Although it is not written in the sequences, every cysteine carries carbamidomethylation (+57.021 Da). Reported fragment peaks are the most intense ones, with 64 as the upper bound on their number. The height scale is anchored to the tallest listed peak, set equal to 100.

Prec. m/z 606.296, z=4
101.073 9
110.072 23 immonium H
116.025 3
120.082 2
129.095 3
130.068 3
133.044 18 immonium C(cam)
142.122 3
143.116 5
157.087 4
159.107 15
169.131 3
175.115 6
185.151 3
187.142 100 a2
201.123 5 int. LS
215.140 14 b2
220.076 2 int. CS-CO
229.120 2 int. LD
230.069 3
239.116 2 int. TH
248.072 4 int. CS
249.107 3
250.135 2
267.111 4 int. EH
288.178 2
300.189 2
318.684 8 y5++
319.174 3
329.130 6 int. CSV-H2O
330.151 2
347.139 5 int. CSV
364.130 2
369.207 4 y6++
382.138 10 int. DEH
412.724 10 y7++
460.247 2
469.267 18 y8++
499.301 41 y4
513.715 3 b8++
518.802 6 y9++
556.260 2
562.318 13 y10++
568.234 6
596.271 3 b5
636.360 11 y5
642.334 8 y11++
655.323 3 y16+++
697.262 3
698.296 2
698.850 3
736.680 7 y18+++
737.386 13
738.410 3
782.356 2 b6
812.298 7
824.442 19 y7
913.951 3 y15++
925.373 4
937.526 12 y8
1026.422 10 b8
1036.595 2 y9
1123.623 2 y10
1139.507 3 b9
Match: TLDEHWEDLCSVLSTHPNLR
Probability: 99%
Bond coverage: 13 of 19 | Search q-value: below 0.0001 | Source protein: NACHT, LRR and PYD domains-containing protein 5 (NLRP5, Q647I9) | Organism: Bos taurus | Observed mass: 2421.155 Da | Order not shown by the fragments: T1-L2, D3-E4, E7-D8, P17-R20

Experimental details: Taxonomy: Bos taurus. Recorded for this sample: material: in vitro matured oocytes (pool of 200). The sample was digested using trypsin. Acquisition instrument: Q Exactive.